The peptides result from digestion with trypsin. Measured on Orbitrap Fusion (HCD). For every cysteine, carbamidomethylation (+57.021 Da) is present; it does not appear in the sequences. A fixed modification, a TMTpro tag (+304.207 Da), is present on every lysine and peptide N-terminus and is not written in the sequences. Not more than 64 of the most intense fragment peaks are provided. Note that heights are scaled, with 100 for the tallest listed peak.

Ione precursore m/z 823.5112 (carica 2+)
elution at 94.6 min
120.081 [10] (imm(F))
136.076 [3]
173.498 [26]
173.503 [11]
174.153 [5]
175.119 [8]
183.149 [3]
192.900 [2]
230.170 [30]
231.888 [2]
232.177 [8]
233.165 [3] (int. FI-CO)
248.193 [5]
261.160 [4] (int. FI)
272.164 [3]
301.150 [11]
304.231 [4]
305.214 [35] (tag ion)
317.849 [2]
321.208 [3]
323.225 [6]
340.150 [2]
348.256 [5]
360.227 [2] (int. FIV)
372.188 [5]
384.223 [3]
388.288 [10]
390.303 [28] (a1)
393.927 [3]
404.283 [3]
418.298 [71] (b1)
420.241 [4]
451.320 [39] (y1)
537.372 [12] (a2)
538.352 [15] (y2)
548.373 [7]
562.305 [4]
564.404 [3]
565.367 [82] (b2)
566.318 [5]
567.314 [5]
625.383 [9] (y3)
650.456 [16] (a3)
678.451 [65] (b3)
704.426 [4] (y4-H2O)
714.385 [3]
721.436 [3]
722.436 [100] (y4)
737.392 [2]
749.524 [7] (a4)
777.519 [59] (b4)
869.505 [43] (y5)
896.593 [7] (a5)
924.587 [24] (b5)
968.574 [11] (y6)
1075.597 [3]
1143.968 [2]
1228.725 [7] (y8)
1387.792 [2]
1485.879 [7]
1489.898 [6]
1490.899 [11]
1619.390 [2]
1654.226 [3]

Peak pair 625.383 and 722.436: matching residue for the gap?
Gap of 97.053 observed, consistent with residue mass 97.053 for proline (P).

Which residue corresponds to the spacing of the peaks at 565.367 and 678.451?
The peaks are 113.084 apart, matching leucine or isoleucine (L/I) with residue mass 113.084.

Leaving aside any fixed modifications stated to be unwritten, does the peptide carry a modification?
No.

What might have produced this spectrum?
LFIVFPSSK (prob. 0.99)

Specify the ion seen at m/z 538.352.
Ion: y2. m/z: 538.352. Corresponds to the last 2 residues (SK), charge 1+.

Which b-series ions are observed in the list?
b1, b2, b3, b4 and b5.

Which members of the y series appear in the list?
y1, y2, y3, y4, y5, y6 and y8.